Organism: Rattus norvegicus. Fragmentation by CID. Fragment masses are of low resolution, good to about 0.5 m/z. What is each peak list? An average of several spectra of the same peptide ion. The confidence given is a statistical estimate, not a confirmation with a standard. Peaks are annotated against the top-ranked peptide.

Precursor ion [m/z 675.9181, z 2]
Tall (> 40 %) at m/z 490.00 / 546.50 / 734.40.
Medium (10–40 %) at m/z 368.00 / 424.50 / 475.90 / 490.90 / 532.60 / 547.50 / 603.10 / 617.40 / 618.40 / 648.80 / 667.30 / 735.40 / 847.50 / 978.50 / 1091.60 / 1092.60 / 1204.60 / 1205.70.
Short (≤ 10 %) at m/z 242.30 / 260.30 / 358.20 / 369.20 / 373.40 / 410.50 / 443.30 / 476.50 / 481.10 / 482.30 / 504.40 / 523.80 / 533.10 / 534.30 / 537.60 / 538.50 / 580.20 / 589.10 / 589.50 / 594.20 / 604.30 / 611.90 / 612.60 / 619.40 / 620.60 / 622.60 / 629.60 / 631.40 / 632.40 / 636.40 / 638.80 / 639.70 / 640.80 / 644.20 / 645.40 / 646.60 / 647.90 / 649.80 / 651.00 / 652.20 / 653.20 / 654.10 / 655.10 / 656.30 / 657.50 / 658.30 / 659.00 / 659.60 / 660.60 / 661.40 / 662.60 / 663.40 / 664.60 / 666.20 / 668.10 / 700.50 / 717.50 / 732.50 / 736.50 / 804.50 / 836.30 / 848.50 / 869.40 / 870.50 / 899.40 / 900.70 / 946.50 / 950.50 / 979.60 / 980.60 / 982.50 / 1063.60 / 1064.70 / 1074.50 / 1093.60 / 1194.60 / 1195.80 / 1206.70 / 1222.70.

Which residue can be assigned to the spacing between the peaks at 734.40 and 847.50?
Spacing 113.10 -> leucine or isoleucine (L/I), residue mass 113.08.

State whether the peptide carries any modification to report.
None to report.

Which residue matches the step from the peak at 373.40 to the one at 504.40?
Here the gap is 131.00, a match for methionine (M) with its residue mass of 131.04.

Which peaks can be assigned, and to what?
260.30,y2 +LK
373.40,y3 +L
504.40,y4 +M
617.40,y5 +I
732.50,y6 +D
869.40,y7 +H
482.30,b4
619.40,b5 +H
734.40,b6 +D
847.50,b7 +I
424.50,b7 2+
978.50,b8 +M
490.00,b8 2+
1091.60,b9 +L
546.50,b9 2+
1204.60,b10 +L
603.10,b10 2+
618.40,y5 M+1
620.60,b5 M+1
735.40,b6 M+1
848.50,b7 M+1
870.50,y7 M+1
979.60,b8 M+1
1092.60,b9 M+1
1205.70,b10 M+1

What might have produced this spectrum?
RLVLHDIMLLK, 0.99